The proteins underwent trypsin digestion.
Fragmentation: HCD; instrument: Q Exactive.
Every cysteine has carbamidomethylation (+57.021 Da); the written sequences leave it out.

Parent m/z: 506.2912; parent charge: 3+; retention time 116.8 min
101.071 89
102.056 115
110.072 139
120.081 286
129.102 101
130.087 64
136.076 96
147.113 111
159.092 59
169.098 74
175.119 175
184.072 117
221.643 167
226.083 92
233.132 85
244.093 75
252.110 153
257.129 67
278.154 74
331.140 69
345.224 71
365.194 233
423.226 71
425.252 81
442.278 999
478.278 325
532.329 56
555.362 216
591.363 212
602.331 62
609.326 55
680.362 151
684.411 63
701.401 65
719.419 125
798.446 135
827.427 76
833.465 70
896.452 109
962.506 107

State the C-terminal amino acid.
Residue: arginine (R).

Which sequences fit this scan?
NHLLLQNELPAVR, probability 99%

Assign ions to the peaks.
442.28 → y4+
478.28 → b4+
365.19 → b3+
555.36 → y5+
591.36 → b5+
175.12 → y1+
221.64 → y4++
252.11 → b2+
110.07 → immonium H
798.45 → y7+
719.42 → b6+
102.06 → immonium E
962.51 → b8+
226.08 → internal NE-H2O
101.07 → immonium Q
425.25 → y4-NH3+
244.09 → internal NE
169.10 → internal PA
345.22 → y3+
833.47 → b7+
684.41 → y6+

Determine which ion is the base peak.
The ion y4+ gives the peak at m/z 442.278; it corresponds to the last 4 residues (PAVR), charge 1+.

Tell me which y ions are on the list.
y1, y3, y4, y5, y6 and y7.

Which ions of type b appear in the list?
b2, b3, b4, b5, b6, b7 and b8.